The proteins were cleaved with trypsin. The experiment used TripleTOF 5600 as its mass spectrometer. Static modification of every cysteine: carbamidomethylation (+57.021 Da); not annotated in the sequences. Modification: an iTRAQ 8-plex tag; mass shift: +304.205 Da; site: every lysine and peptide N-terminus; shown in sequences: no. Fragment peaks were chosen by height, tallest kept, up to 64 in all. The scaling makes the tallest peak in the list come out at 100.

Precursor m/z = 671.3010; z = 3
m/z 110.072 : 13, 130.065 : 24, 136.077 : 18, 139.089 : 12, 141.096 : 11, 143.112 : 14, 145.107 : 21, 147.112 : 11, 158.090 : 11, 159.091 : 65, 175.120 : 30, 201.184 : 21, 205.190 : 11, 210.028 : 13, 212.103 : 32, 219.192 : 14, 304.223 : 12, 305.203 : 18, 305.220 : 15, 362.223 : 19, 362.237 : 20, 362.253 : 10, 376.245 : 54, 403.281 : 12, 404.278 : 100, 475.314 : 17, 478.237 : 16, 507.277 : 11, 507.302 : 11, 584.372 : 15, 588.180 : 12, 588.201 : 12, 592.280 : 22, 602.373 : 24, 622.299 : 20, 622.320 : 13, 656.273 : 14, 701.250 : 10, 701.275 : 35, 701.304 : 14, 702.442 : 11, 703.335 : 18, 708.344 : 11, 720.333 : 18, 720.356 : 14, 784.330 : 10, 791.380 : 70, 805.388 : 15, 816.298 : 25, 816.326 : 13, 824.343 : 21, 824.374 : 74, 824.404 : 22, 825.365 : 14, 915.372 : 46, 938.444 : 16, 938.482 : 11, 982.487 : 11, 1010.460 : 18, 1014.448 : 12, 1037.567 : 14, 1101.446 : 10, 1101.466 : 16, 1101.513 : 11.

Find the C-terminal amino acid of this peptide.
Arginine, R.

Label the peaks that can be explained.
y1	175.120
y5	656.273
y6	784.330
b1	376.245
b3	622.320
b5	824.374
b6	1010.460
y1-NH3	158.090
y4-CH4SO	478.237
y5-CH4SO	592.280
y7-CH4SO	791.380
y8-CH4SO	938.444
Imm-Y	136.077
Imm-W	159.091

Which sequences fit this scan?
AMDSDWFAQNYM[Oxidation]GR [very strong, 99%]

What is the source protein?
Trifunctional enzyme subunit beta, mitochondrial (HADHB, A0ABI7XL76), residues 427 to 440.

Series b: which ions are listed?
b1, b3, b5 and b6.